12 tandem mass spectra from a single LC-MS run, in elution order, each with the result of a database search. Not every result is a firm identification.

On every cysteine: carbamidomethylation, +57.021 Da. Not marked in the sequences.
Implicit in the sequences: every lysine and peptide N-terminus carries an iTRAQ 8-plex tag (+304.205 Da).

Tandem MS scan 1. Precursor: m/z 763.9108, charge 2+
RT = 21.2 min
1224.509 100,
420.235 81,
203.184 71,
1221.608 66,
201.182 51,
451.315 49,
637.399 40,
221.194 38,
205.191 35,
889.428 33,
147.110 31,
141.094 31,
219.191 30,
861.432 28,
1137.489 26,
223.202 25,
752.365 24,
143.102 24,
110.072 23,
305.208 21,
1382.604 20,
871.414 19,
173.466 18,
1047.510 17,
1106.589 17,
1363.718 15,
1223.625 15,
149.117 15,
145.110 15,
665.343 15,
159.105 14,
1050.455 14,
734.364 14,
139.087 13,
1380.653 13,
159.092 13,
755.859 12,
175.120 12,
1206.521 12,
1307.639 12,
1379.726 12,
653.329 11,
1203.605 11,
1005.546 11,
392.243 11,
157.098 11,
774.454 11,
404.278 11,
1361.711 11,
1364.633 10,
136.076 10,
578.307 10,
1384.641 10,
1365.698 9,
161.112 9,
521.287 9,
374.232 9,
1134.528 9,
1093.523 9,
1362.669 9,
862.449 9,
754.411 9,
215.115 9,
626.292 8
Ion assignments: 110.072 -> imm. H | 159.092 -> imm. W | 392.243 -> a1 | 420.235 -> b1 | 451.315 -> y1 | 521.287 -> b2 | 578.307 -> b3 | 637.399 -> y2 | 665.343 -> b4 | 734.364 -> b5-H2O | 752.365 -> b5 | 754.411 -> precursor-H2O++ | 774.454 -> y3 | 861.432 -> a6 | 871.414 -> b6-H2O | 889.428 -> b6 | 1005.546 -> y6 | 1106.589 -> y7
Call: DTGSSHWK selected as M+1 [high, 99%]
PTMs: only the fixed ones | Chemical formula: C53[13C]14H104N18[15N]2O20 | Explained intensity: 31% | Observed mass: 1525.807 Da (M+1 peak) | Residues whose order the peaks leave open: none

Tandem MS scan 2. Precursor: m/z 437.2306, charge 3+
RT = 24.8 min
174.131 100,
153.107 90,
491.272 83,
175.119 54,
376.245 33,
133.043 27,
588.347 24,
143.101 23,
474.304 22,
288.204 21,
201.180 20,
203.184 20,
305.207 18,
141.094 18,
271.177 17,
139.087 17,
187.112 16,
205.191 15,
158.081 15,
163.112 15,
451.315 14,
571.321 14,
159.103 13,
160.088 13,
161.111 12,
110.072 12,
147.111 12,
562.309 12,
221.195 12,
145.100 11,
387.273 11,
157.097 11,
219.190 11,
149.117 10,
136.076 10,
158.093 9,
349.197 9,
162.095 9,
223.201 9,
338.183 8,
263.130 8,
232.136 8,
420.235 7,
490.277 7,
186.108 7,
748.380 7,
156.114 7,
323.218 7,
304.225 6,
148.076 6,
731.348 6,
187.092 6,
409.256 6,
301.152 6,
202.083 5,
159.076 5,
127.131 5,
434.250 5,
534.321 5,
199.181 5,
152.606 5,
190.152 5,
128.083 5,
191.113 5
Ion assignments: 133.043 -> imm. C(cam) | 158.093 -> y1-NH3 | 175.119 -> y1 | 271.177 -> y2-NH3 | 288.204 -> y2 | 301.152 -> int. NSV | 387.273 -> y3 | 474.304 -> y4 | 491.272 -> b2 | 534.321 -> a3 | 562.309 -> b3 | 571.321 -> y5-NH3 | 588.347 -> y5 | 731.348 -> y6-NH3 | 748.380 -> y6
Call: AN[+0.9840]ACNSVIR [high, 99%]
PTMs: deamidation on N2 | Chemical formula: C46[13C]7H92N17[15N]O18S | Error: -4.8 ppm | Explained intensity: 31% | Observed mass: 1308.670 Da | Residues whose order the peaks leave open: A1-N2

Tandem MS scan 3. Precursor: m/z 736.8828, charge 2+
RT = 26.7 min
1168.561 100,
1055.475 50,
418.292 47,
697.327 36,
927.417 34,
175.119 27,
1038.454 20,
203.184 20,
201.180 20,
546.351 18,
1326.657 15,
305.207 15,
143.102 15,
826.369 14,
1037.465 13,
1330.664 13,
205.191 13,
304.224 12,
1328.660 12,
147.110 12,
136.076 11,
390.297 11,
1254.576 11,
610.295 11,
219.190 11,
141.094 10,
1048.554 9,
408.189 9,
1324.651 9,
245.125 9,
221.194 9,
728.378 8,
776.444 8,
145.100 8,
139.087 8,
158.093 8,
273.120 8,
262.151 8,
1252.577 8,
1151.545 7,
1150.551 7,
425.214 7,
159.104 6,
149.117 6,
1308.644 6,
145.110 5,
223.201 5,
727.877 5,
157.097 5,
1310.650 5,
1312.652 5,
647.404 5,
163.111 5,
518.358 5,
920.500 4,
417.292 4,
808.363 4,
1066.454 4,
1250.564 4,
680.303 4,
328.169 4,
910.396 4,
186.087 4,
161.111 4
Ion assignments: 158.093 -> y1-NH3 | 175.119 -> y1 | 245.125 -> y2-NH3 | 262.151 -> y2 | 390.297 -> a1 | 418.292 -> b1 | 518.358 -> a2 | 546.351 -> b2 | 647.404 -> b3 | 680.303 -> y6-NH3 | 697.327 -> y6 | 727.877 -> precursor-H2O++ | 728.378 -> precursor-NH3++ | 776.444 -> b4 | 808.363 -> y7-H2O | 826.369 -> y7 | 910.396 -> y8-NH3 | 927.417 -> y8 | 1037.465 -> y9-H2O | 1038.454 -> y9-NH3 | 1055.475 -> y9
Call: LQTENGELSR + a sodium ion in place of a proton (+21.982 Da) (site open) [fairly high, 90%]
Observed mass: 1471.751 Da

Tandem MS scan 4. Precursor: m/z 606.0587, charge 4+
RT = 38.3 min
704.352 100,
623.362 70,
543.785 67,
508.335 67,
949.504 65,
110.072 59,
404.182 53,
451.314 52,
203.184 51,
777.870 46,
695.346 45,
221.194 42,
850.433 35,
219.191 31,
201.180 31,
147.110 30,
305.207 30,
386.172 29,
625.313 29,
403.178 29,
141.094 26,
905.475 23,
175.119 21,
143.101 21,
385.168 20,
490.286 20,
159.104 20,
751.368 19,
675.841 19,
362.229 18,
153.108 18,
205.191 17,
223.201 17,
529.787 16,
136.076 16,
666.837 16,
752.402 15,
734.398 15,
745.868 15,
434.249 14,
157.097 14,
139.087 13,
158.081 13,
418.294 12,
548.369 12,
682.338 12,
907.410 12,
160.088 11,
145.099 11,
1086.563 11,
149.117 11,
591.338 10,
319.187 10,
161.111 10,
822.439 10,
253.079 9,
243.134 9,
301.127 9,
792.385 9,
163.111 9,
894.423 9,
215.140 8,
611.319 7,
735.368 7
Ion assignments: 110.072 -> imm. H | 136.076 -> imm. Y | 215.140 -> int. LE-CO | 243.134 -> int. LE | 301.127 -> int. HY | 362.229 -> b1 | 451.314 -> y1 | 490.286 -> b2 | 508.335 -> y2 | 543.785 -> b7++ | 591.338 -> b3 | 623.362 -> y3 | 625.313 -> b8++ | 666.837 -> b9-H2O++ | 675.841 -> b9++ | 695.346 -> b10-H2O++ | 704.352 -> b10++ | 734.398 -> y4-H2O | 735.368 -> y4-NH3 | 751.368 -> b4 | 752.402 -> y4 | 777.870 -> b11++ | 822.439 -> a5 | 850.433 -> b5 | 949.504 -> b6 | 1086.563 -> b7
Call: GQTCVVHYTGM[+15.9949]LEDGK selected as M+2 [high, 99%]
PTMs: oxidation on M11 | Chemical formula: C89[13C]14H167N27[15N]2O33S2 | Explained intensity: 53% | Observed mass: 2420.206 Da (M+2 peak) | Residues whose order the peaks leave open: none

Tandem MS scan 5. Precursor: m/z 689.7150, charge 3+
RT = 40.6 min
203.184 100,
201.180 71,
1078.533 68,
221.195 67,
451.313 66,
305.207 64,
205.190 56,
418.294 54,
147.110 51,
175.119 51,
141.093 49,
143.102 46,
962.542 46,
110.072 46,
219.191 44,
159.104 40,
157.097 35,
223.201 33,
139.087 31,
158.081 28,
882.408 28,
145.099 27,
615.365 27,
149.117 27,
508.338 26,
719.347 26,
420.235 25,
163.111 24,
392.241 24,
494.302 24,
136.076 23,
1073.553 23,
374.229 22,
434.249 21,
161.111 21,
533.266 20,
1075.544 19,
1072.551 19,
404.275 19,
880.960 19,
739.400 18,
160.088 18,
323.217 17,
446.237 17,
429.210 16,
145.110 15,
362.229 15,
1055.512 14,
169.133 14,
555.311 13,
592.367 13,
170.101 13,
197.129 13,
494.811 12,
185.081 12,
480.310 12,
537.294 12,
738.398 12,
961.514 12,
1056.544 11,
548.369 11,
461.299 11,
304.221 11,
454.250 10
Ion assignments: 136.076 -> imm. Y | 175.119 -> y1 | 392.241 -> b1 | 429.210 -> y4-NH3 | 446.237 -> y4 | 494.302 -> b3++ | 533.266 -> y5 | 537.294 -> b2-H2O | 555.311 -> b2 | 592.367 -> b5++ | 719.347 -> y6 | 882.408 -> y7 | 1078.533 -> y9
Call: SYKPVYWSPSSR selected as M+2 [high, 99%]
PTMs: only the fixed ones | Chemical formula: C82[13C]14H145N23[15N]2O25 | Explained intensity: 18% | Observed mass: 2066.123 Da (M+2 peak) | Residues whose order the peaks leave open: P4-V5, P9-S11

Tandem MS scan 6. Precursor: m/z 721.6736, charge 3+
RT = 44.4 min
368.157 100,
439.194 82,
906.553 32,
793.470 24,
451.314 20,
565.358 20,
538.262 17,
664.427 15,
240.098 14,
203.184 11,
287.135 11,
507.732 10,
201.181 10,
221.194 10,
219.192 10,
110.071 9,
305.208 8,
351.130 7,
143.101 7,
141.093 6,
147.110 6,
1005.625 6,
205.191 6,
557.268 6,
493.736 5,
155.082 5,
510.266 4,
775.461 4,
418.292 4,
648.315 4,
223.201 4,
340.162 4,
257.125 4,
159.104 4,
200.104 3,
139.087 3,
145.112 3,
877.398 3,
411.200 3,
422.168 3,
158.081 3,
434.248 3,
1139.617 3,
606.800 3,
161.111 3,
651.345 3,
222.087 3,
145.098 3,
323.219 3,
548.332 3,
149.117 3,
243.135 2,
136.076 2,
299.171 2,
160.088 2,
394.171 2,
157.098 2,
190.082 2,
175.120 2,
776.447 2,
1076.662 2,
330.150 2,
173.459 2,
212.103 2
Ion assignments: 110.071 -> imm. H | 136.076 -> imm. Y | 190.082 -> y2 | 287.135 -> y3 | 340.162 -> y4-H2O | 434.248 -> b1 | 507.732 -> b6++ | 557.268 -> b7++ | 606.800 -> b8++ | 648.315 -> b9-H2O++ | 877.398 -> b5
Call: ECPEGHVVTYTPMAPGN [medium, 75%]; none of these [very low, 25%]
Observed mass: 2161.999 Da

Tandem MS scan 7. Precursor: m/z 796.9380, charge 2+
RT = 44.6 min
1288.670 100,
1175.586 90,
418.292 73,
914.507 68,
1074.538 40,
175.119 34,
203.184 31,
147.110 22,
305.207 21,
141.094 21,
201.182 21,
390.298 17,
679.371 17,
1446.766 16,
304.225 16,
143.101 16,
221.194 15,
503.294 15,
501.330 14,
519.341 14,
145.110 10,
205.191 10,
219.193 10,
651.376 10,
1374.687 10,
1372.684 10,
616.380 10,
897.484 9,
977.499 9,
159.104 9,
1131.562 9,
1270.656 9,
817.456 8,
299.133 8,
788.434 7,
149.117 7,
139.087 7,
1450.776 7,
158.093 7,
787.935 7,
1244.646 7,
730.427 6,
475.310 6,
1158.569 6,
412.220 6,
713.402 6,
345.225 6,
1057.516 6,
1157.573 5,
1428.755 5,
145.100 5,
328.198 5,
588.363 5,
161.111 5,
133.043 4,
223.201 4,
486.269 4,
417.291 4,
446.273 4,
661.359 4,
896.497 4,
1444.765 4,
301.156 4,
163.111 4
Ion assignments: 133.043 -> imm. C(cam) | 158.093 -> y1-NH3 | 175.119 -> y1 | 299.133 -> int. PSN | 328.198 -> y3-NH3 | 345.225 -> y3 | 390.298 -> a1 | 412.220 -> int. PSNL | 418.292 -> b1 | 446.273 -> y4 | 486.269 -> y5-NH3 | 501.330 -> b2-H2O | 503.294 -> y5 | 519.341 -> b2 | 616.380 -> y6 | 651.376 -> a3 | 661.359 -> b3-H2O | 679.371 -> b3 | 713.402 -> y7-NH3 | 730.427 -> y7 | 787.935 -> precursor-H2O++ | 788.434 -> precursor-NH3++ | 817.456 -> y8 | 896.497 -> y9-H2O | 897.484 -> y9-NH3 | 914.507 -> y9 | 977.499 -> b6 | 1057.516 -> y10-NH3 | 1074.538 -> y10 | 1157.573 -> y11-H2O | 1158.569 -> y11-NH3 | 1175.586 -> y11
Call: LTCPSNLGTGLR [high, 99%]
PTMs: only the fixed ones | Chemical formula: C60[13C]7H117N20[15N]O21S | Error: -2.8 ppm | Explained intensity: 55% | Observed mass: 1591.861 Da | Residues whose order the peaks leave open: G10-L11

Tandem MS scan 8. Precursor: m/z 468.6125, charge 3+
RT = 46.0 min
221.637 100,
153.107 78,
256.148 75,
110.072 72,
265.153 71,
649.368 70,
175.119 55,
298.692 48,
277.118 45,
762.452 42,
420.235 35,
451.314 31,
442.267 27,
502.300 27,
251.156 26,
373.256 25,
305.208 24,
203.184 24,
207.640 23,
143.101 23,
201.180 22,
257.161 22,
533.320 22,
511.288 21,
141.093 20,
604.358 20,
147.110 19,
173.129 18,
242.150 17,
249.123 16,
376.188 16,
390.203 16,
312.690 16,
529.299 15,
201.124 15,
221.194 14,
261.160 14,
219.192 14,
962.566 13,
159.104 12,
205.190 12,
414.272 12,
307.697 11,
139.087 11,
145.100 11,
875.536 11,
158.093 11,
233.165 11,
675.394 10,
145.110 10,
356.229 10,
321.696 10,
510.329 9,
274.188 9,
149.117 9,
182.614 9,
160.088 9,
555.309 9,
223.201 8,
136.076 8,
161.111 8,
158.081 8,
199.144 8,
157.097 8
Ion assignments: 110.072 -> imm. H | 158.093 -> y1-NH3 | 173.129 -> int. SL-CO | 175.119 -> y1 | 199.144 -> int. VV | 201.124 -> int. SL | 221.637 -> b1++ | 233.165 -> int. IF-CO | 249.123 -> int. FE-CO | 256.148 -> b2-H2O++ | 257.161 -> y2-NH3 | 261.160 -> int. IF | 265.153 -> b2++ | 274.188 -> y2 | 277.118 -> int. FE | 312.690 -> b3-H2O++ | 321.696 -> b3++ | 356.229 -> y3-NH3 | 373.256 -> y3 | 376.188 -> int. FEV | 390.203 -> int. IFE | 414.272 -> a1 | 442.267 -> b1 | 502.300 -> y4 | 511.288 -> b2-H2O | 529.299 -> b2 | 649.368 -> y5 | 762.452 -> y6 | 875.536 -> y7 | 962.566 -> y8
Call: HSLIFEVVR [high, 99%]
PTMs: only the fixed ones | Chemical formula: C58[13C]7H106N17[15N]O16 | Error: -5.9 ppm | Explained intensity: 58% | Observed mass: 1402.816 Da | Residues whose order the peaks leave open: none

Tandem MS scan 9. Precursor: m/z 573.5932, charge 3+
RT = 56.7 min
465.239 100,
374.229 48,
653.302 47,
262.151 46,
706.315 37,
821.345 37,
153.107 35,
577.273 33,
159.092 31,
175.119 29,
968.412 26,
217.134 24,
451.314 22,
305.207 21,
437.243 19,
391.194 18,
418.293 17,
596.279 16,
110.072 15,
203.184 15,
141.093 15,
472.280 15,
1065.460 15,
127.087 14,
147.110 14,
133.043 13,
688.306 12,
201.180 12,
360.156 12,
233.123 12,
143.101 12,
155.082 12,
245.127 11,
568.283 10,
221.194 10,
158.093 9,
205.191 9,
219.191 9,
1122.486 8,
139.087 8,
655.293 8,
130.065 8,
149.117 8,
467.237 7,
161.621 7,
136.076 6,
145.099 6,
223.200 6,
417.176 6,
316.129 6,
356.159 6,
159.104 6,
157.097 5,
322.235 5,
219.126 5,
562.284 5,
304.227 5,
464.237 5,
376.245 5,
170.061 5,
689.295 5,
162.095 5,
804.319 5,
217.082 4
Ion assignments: 127.087 -> int. GP-CO | 133.043 -> imm. C(cam) | 155.082 -> int. GP | 158.093 -> y1-NH3 | 159.092 -> imm. W | 175.119 -> y1 | 217.082 -> int. ES | 245.127 -> y2-NH3 | 262.151 -> y2 | 316.129 -> int. EW | 360.156 -> int. PFD | 391.194 -> y3 | 417.176 -> int. GPFD | 465.239 -> b1 | 568.283 -> a2 | 577.273 -> y4 | 596.279 -> b2 | 653.302 -> b3 | 688.306 -> y5-H2O | 689.295 -> y5-NH3 | 706.315 -> y5 | 804.319 -> y6-NH3 | 821.345 -> y6 | 968.412 -> y7 | 1065.460 -> y8 | 1122.486 -> y9
Call: CMGPFDEWESR selected as M+1 [high, 99%]
PTMs: only the fixed ones | Chemical formula: C67[13C]7H108N19[15N]O23S2 | Explained intensity: 56% | Observed mass: 1717.758 Da (M+1 peak) | Residues whose order the peaks leave open: none

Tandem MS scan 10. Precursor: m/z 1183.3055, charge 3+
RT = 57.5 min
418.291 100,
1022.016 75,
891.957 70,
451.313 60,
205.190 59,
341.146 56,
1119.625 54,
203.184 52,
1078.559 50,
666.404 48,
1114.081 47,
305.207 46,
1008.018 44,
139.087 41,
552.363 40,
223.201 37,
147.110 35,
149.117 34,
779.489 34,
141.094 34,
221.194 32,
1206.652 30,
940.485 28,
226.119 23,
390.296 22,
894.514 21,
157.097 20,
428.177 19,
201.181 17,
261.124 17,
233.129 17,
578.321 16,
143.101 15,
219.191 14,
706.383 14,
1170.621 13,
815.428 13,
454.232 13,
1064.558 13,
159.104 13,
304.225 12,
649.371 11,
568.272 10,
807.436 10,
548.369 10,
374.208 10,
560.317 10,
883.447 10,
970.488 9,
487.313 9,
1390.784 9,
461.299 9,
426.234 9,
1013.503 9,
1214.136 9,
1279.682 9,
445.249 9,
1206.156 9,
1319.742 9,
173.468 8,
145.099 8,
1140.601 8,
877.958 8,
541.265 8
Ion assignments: 226.119 -> int. PQ | 233.129 -> int. PY-CO | 261.124 -> int. PY | 341.146 -> int. PQD | 374.208 -> int. PYI | 390.296 -> a1 | 418.291 -> b1 | 426.234 -> int. LSPQ | 428.177 -> int. SPQD | 451.313 -> y1 | 552.363 -> y2 | 560.317 -> y7++ | 568.272 -> int. PQDIN | 578.321 -> b2 | 649.371 -> y3-NH3 | 666.404 -> y3 | 706.383 -> b3 | 779.489 -> y4 | 807.436 -> b4 | 883.447 -> b13-NH3++ | 891.957 -> b13++ | 894.514 -> y5 | 940.485 -> b14++ | 970.488 -> b5 | 1013.503 -> b15-NH3++ | 1022.016 -> b15++ | 1078.559 -> b16++ | 1114.081 -> b17++ | 1119.625 -> y7 | 1140.601 -> b7 | 1170.621 -> b18++ | 1206.652 -> y8 | 1214.136 -> b19++ | 1279.682 -> b8-NH3 | 1319.742 -> y9 | 1390.784 -> y10
Call: ICQTYGLRPSSTNPYIALSPQDINTK selected as M+2 [high, 99%]
PTMs: only the fixed ones | Chemical formula: C142[13C]14H253N41[15N]2O48S | Explained intensity: 61% | Observed mass: 3546.895 Da (M+2 peak) | Residues whose order the peaks leave open: G6-L7, R8-N13, P20-Q21

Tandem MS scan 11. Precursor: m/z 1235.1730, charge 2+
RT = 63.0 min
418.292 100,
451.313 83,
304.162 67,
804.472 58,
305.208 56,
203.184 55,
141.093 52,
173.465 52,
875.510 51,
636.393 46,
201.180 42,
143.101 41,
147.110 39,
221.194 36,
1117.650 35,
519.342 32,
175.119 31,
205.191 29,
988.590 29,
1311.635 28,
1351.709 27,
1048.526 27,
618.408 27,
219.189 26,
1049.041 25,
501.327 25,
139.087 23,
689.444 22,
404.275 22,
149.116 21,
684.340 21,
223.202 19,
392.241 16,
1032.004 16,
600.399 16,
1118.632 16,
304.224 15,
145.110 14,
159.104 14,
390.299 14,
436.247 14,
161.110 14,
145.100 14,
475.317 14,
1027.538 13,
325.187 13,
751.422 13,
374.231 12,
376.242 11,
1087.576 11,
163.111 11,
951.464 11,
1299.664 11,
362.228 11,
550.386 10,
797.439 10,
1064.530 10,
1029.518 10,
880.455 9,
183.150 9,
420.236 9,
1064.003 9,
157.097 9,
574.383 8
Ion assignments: 325.187 -> int. PVQ | 390.299 -> a1 | 418.292 -> b1 | 451.313 -> y1 | 501.327 -> b2-H2O | 519.342 -> b2 | 600.399 -> b3-H2O | 618.408 -> b3 | 636.393 -> y3 | 689.444 -> b4 | 751.422 -> y4 | 804.472 -> b5 | 875.510 -> b6 | 880.455 -> y5 | 988.590 -> b7 | 1027.538 -> y6 | 1351.709 -> y9
Call: LTVADALEPVQFEDGQK selected as M+1 [high, 99%]
PTMs: only the fixed ones | Chemical formula: C96[13C]14H178N26[15N]2O35 | Explained intensity: 35% | Observed mass: 2468.331 Da (M+1 peak) | Residues whose order the peaks leave open: P9-Q11, G15-Q16

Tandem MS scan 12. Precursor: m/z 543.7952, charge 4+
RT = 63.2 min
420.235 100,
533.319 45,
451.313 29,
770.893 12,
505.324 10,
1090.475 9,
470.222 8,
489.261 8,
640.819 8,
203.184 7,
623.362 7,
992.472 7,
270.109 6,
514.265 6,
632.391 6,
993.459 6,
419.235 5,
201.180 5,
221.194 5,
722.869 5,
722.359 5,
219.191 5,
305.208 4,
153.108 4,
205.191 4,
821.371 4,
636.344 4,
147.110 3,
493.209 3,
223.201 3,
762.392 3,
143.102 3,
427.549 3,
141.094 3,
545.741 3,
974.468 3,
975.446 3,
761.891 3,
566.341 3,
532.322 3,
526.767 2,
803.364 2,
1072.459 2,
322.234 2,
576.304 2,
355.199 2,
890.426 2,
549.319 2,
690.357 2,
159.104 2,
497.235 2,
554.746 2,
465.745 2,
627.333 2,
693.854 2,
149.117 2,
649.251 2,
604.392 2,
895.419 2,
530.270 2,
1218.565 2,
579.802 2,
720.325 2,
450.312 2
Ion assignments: no assignments
Call: not identified
Observed mass: 2171.152 Da

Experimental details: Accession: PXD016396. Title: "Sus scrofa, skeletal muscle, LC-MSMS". The sample originates from Sus scrofa domesticus. The enzyme used for digestion was trypsin. Note that the data were acquired on Orbitrap Fusion with HCD fragmentation.